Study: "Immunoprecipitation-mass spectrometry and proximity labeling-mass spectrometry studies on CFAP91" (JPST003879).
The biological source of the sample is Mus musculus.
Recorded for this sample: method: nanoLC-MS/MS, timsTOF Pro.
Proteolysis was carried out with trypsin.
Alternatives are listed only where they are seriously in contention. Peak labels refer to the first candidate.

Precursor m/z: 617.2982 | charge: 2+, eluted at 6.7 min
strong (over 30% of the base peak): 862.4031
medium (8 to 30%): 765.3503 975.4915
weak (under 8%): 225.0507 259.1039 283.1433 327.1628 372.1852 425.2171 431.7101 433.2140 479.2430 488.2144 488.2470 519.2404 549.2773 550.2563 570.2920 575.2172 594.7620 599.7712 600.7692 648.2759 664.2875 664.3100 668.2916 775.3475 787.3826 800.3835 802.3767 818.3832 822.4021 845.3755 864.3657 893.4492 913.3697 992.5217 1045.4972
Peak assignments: 549.2773 y4, 664.3100 y5, 765.3503 y6, 862.4031 y7, 431.7101 y7(2+), 975.4915 y8, 488.2470 y8(2+), 259.1039 b2, 372.1852 b3, 570.2920 b5, 845.3755 y7-NH3, 479.2430 y8-H2O(2+), 668.2916 b6-NH3
Candidate: [Carbamidomethyl]-SNLPTDC[Carbamidomethyl]TLR (prob. 65%); or something else (prob. 35%)
Neutral mass: 1232.582 Da